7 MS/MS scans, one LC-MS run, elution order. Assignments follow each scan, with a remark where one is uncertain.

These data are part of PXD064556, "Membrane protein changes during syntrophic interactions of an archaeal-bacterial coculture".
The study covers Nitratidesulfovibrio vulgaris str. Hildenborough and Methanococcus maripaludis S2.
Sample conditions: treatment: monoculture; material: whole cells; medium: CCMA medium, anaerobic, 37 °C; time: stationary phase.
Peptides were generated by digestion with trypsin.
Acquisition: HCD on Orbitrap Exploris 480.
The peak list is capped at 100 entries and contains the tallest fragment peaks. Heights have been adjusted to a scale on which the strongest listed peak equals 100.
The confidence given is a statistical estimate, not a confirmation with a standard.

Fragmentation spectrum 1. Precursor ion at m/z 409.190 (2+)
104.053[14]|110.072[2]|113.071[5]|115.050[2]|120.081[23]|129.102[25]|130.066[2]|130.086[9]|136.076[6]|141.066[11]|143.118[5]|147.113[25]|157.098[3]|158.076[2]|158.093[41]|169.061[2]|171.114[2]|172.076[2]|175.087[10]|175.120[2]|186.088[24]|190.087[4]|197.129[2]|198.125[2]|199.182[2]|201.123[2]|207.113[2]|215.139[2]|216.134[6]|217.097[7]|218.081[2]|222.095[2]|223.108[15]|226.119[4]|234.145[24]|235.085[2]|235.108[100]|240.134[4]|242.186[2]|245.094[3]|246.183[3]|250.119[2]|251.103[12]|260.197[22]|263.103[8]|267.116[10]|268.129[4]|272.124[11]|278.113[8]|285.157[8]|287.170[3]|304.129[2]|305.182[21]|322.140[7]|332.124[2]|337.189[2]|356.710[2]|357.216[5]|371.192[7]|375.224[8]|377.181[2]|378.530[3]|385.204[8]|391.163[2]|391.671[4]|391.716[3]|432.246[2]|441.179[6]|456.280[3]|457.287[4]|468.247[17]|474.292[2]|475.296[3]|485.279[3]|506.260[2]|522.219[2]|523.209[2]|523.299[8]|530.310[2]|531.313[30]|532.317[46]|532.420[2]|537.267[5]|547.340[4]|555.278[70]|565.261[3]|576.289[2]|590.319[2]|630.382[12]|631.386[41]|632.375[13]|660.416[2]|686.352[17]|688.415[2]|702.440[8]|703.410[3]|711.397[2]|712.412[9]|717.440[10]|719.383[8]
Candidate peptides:
1. DFSYASK: high
Formula: C37H52N8O13 | Precursor neutral mass: 816.365 Da
Ion assignments: [(147.11, "y1"), (234.15, "y2"), (305.18, "y3"), (468.25, "y4"), (555.28, "y5"), (263.10, "b2"), (129.10, "y1-H2O"), (130.09, "y1-NH3"), (216.13, "y2-H2O"), (287.17, "y3-H2O"), (537.27, "y5-H2O"), (245.09, "b2-H2O"), (332.12, "b3-H2O"), (235.11, "a2"), (322.14, "a3"), (120.08, "F immonium"), (136.08, "Y immonium")]

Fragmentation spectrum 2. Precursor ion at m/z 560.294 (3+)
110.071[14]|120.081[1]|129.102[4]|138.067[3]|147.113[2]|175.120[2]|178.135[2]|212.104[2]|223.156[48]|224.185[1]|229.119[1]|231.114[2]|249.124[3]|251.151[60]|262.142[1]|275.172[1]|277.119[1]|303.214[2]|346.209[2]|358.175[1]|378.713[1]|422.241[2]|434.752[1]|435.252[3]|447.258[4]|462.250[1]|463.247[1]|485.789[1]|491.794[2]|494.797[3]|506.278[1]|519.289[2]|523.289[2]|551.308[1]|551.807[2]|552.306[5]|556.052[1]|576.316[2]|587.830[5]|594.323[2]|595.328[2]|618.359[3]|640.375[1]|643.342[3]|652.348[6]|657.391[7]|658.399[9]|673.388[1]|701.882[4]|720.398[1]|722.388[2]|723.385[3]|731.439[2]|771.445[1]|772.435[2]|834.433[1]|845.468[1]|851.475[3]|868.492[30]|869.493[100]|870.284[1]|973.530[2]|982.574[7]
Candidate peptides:
1. EFVEAN(deam)EKIVSEKR: fairly high
Formula: C73H119N19O26 | Precursor neutral mass: 1677.860 Da
Ion assignments: [(175.12, "y1"), (303.21, "y2"), (519.29, "y4"), (618.36, "y5"), (731.44, "y6"), (494.80, "y8(2+)"), (552.31, "y9(2+)"), (587.83, "y10(2+)"), (652.35, "y11(2+)"), (701.88, "y12(2+)"), (277.12, "b2"), (485.79, "y8-H2O(2+)"), (643.34, "y11-H2O(2+)"), (358.18, "b3-H2O"), (249.12, "a2"), (120.08, "F immonium")]

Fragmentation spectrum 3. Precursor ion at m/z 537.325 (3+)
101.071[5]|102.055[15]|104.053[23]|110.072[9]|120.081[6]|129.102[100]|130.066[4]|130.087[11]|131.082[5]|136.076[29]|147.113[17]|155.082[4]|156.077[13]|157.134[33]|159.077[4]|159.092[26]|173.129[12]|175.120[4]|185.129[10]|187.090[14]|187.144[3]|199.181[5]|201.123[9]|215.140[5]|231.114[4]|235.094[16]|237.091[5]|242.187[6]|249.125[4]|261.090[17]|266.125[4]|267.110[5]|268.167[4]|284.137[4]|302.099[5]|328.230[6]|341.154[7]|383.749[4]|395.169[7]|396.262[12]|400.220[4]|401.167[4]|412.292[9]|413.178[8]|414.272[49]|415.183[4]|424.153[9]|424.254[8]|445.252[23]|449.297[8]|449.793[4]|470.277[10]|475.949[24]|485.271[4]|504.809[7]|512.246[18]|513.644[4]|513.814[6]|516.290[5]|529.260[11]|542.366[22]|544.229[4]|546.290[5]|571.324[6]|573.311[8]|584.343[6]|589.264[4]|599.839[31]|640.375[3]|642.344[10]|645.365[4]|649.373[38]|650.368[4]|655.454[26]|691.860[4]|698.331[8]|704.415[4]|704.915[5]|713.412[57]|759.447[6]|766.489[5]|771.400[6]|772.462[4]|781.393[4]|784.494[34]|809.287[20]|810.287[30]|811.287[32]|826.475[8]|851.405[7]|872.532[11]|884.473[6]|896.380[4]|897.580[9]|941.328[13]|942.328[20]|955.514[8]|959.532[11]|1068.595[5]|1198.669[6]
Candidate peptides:
1. ALKVGDELEIKPGIK: high
Formula: C73H128N18O22 | Precursor neutral mass: 1608.953 Da
Ion assignments: [(147.11, "y1"), (414.27, "y4"), (542.37, "y5"), (655.45, "y6"), (328.23, "y6(2+)"), (784.49, "y7"), (897.58, "y8"), (449.30, "y8(2+)"), (513.81, "y9(2+)"), (571.32, "y10(2+)"), (1198.67, "y11"), (599.84, "y11(2+)"), (649.37, "y12(2+)"), (475.95, "y13(3+)"), (513.64, "y14(3+)"), (185.13, "b2"), (412.29, "b4"), (584.34, "b6"), (826.48, "b8"), (955.51, "b9"), (1068.60, "b10"), (129.10, "y1-H2O"), (130.09, "y1-NH3"), (242.19, "y2-H2O"), (396.26, "y4-H2O"), (766.49, "y7-H2O"), (383.75, "y7-H2O(2+)"), (504.81, "y9-H2O(2+)"), (640.38, "y12-H2O(2+)"), (704.42, "y13-H2O(2+)"), (704.92, "y13-NH3(2+)"), (157.13, "a2"), (268.17, "internal-PGI"), (302.10, "internal-GDE"), (400.22, "internal-KVGD"), (401.17, "internal-VGDE"), (415.18, "internal-GDEL"), (102.06, "E immonium")]

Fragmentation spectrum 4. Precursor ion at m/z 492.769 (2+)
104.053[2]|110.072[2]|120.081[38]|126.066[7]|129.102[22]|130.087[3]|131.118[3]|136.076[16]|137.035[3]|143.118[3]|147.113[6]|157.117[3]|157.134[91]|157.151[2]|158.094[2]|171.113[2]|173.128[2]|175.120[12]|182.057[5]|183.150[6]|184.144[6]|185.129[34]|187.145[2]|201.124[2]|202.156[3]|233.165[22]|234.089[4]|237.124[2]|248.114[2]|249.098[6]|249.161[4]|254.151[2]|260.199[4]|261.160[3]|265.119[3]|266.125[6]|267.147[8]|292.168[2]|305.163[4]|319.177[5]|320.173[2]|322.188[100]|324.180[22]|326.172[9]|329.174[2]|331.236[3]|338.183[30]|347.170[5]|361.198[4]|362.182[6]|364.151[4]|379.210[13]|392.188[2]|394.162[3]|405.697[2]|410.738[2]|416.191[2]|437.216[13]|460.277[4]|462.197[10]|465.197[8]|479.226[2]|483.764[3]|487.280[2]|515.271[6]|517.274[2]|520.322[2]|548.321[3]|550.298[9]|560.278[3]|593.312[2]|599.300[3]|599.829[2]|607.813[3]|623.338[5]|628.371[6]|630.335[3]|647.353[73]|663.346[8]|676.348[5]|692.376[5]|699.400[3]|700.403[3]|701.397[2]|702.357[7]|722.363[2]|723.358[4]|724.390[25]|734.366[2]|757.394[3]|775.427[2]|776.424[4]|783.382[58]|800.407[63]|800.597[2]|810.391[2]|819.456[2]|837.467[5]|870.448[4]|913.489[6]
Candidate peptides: no confident match
Precursor neutral mass: 983.523 Da

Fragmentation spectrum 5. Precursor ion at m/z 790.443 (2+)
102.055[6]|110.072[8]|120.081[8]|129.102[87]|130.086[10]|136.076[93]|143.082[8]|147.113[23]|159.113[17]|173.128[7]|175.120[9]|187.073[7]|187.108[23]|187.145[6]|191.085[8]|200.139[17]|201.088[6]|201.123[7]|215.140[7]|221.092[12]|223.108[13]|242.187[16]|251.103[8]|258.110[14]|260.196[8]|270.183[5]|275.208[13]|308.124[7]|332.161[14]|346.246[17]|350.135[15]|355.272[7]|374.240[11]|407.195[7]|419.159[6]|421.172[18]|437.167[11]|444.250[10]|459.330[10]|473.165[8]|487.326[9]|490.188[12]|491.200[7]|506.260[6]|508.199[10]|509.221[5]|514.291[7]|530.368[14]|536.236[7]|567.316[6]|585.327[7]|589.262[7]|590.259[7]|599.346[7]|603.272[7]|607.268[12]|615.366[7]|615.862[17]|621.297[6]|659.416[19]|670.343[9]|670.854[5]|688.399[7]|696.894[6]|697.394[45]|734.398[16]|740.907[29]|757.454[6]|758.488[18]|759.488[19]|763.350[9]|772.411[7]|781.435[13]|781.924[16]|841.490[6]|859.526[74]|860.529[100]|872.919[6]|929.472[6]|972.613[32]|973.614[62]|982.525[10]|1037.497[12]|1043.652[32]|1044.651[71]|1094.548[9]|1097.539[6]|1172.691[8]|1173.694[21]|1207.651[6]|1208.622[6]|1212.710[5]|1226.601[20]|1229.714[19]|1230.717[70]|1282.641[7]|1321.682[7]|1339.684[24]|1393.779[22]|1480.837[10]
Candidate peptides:
1. VSYGEAITVEALAKK as its M+1 isotope: high
Formula: C71H119N17O23 | Precursor neutral mass: 1578.871 Da (M+1 peak)
Ion assignments: [(147.11, "y1"), (275.21, "y2"), (346.25, "y3"), (459.33, "y4"), (530.37, "y5"), (659.42, "y6"), (859.53, "y8"), (972.61, "y9"), (1043.65, "y10"), (1172.69, "y11"), (1229.71, "y12"), (615.37, "y12(2+)"), (696.89, "y13(2+)"), (187.11, "b2"), (407.20, "b4"), (536.24, "b5"), (607.27, "b6"), (129.10, "y1-H2O"), (130.09, "y1-NH3"), (332.16, "b3-H2O"), (589.26, "b6-H2O"), (159.11, "a2"), (781.44, "precursor-NH3(2+)"), (258.11, "internal-GEA"), (308.12, "internal-SYG"), (350.14, "internal-YGE"), (421.17, "internal-YGEA"), (437.17, "internal-SYGE"), (102.06, "E immonium"), (136.08, "Y immonium"), (615.86, "y12(2+) 13C"), (697.39, "y13(2+) 13C"), (860.53, "y8 13C"), (973.61, "y9 13C"), (1044.65, "y10 13C"), (1173.69, "y11 13C"), (1230.72, "y12 13C")]

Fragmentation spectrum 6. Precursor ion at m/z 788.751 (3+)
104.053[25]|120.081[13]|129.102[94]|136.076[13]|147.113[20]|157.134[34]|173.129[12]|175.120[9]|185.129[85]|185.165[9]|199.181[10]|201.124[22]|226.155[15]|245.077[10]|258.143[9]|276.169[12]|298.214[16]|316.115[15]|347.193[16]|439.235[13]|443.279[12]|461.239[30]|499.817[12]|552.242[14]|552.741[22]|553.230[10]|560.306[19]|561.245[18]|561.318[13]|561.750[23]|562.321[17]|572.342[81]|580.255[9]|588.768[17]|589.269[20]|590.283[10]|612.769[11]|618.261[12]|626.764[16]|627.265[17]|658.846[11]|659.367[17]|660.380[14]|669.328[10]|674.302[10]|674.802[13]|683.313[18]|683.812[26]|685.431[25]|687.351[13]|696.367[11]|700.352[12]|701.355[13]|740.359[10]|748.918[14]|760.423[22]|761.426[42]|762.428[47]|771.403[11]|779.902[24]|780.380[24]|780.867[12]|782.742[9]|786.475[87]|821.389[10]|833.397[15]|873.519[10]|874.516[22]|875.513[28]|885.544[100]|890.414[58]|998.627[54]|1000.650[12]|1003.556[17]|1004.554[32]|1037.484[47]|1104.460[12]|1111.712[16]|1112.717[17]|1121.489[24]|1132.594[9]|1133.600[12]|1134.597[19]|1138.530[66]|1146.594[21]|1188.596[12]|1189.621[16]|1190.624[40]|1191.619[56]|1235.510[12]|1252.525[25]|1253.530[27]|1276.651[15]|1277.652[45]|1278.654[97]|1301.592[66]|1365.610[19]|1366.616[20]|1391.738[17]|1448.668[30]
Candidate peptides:
1. EGNSSAKFENGMLIVTLPKAEK as its M+1 isotope: high
Formula: C103H171N27O34S | Precursor neutral mass: 2363.231 Da (M+1 peak)
Ion assignments: [(147.11, "y1"), (347.19, "y3"), (572.34, "y5"), (685.43, "y6"), (786.48, "y7"), (885.54, "y8"), (443.28, "y8(2+)"), (998.63, "y9"), (499.82, "y9(2+)"), (1111.71, "y10"), (821.39, "b8"), (1121.49, "b11"), (561.25, "b11(2+)"), (1252.53, "b12"), (626.76, "b12(2+)"), (1365.61, "b13"), (683.31, "b13(2+)"), (129.10, "y1-H2O"), (258.14, "y2-H2O"), (1104.46, "b11-NH3"), (552.24, "b11-H2O(2+)"), (552.74, "b11-NH3(2+)"), (1235.51, "b12-NH3"), (618.26, "b12-NH3(2+)"), (674.80, "b13-NH3(2+)"), (780.38, "b15-H2O(2+)"), (780.87, "b15-NH3(2+)"), (782.74, "precursor-NH3(3+)"), (104.05, "M immonium"), (120.08, "F immonium"), (561.75, "b11(2+) 13C"), (627.27, "b12(2+) 13C"), (683.81, "b13(2+) 13C"), (1112.72, "y10 13C"), (1253.53, "b12 13C"), (1366.62, "b13 13C")]

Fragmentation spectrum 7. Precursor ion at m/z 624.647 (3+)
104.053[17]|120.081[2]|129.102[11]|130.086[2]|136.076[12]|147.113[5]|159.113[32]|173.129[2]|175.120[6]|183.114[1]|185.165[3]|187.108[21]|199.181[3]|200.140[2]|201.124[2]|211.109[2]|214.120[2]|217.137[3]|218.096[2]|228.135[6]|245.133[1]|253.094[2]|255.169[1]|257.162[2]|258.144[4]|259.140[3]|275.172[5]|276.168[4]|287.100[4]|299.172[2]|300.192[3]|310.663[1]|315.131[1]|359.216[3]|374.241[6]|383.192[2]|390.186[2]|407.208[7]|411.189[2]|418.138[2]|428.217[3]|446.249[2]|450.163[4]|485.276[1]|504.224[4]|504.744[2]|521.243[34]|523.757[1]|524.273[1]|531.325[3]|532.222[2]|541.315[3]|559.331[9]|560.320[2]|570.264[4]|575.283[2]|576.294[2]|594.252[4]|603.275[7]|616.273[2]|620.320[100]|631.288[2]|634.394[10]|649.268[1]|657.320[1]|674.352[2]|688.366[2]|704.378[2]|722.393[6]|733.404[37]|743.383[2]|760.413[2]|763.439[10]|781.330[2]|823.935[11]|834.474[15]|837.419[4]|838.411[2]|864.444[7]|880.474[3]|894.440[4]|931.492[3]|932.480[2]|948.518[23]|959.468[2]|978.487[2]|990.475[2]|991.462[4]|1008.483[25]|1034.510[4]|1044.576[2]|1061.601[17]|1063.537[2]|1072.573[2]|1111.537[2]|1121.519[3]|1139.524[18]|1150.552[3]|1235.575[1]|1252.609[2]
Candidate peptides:
1. KVMSIYN(deam)GNMIVNMTR: high
Formula: C79H134N22O24S3 | Precursor neutral mass: 1870.919 Da
Ion assignments: [(175.12, "y1"), (276.17, "y2"), (407.21, "y3"), (620.32, "y5"), (310.66, "y5(2+)"), (733.40, "y6"), (864.44, "y7"), (978.49, "y8"), (359.22, "b3"), (446.25, "b4"), (559.33, "b5"), (722.39, "b6"), (837.42, "b7"), (894.44, "b8"), (1008.48, "b9"), (504.74, "b9(2+)"), (1139.52, "b10"), (570.26, "b10(2+)"), (1252.61, "b11"), (259.14, "y2-NH3"), (390.19, "y3-NH3"), (504.22, "y4-NH3"), (541.32, "b5-H2O"), (704.38, "b6-H2O"), (990.48, "b9-H2O"), (991.46, "b9-NH3"), (1121.52, "b10-H2O"), (1235.58, "b11-NH3"), (1111.54, "a10"), (173.13, "internal-SI-CO"), (183.11, "internal-SI-H2O"), (201.12, "internal-SI"), (214.12, "internal-VN"), (217.14, "internal-MI-CO"), (245.13, "internal-MI"), (287.10, "internal-N(deam)GN"), (418.14, "internal-N(deam)GNM"), (450.16, "internal-YN(deam)GN"), (104.05, "M immonium"), (136.08, "Y immonium")]